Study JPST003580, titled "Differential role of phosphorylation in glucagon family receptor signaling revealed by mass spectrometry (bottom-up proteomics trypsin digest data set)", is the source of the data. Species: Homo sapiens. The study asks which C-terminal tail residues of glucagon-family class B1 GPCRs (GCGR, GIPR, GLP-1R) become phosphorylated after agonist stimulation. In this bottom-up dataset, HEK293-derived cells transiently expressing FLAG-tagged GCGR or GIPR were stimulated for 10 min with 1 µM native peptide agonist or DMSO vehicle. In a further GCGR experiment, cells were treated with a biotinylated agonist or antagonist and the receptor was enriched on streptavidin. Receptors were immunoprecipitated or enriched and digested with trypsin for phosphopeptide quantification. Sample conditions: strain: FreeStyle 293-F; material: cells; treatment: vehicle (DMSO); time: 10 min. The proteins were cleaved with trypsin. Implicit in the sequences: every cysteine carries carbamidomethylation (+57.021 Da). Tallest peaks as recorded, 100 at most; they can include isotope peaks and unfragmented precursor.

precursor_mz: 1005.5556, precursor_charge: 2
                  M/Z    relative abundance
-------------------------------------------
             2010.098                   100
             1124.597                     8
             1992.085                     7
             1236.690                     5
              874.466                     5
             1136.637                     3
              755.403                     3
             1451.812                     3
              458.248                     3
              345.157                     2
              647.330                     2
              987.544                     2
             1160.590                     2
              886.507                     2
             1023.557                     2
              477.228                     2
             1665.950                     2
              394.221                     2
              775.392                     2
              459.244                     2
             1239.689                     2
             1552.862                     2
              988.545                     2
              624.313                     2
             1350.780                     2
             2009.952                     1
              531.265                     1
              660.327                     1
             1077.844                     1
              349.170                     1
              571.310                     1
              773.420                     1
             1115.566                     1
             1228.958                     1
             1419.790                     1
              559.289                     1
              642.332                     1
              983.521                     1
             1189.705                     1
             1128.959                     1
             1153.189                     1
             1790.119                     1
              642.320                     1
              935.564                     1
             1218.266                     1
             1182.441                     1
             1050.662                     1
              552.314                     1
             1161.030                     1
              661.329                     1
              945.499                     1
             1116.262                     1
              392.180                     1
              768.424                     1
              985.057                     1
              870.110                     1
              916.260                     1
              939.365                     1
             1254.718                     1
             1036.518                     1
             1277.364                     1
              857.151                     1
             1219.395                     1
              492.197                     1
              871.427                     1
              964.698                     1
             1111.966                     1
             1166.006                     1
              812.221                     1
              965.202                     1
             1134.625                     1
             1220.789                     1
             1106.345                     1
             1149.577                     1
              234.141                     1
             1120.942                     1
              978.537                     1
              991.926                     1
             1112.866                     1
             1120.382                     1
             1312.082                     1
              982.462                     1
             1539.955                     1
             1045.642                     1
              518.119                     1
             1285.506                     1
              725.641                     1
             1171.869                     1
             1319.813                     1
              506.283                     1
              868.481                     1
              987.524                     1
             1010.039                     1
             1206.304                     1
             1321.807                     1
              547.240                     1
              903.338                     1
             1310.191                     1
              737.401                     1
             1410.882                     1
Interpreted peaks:
234.141 → y2
349.170 → y3
477.228 → y5
647.330 → y7
775.392 → y8
874.466 → y9
987.544 → y10
1124.597 → y11
1350.780 → y13
1451.812 → y14
1552.862 → y15
1665.950 → y16
345.157 → b3
458.248 → b4
559.289 → b5
660.327 → b6
773.420 → b7
886.507 → b8
1023.557 → b9
1136.637 → b10
768.424 → y15-NH3²⁺
642.332 → b6-H2O
755.403 → b7-H2O
868.481 → b8-H2O
2010.098 → precursor
661.329 → b6 isotope
988.545 → y10 isotope
Likeliest peptide: CAILTTLIHLVQGLGADSK
Estimated probability: 99%
Formula: C88H152N24O27S; Calculated mass: 2009.0979 Da; Share of listed intensity explained: 65%; Bonds covered: 13 of 18; Protein: Importin-11 (IPO11, Q9UI26); Residues: 621-639; Neutral mass: 2009.097 Da; Residues whose order the peaks leave open: C1-I3, G13-L14, G15-A16, S18-K19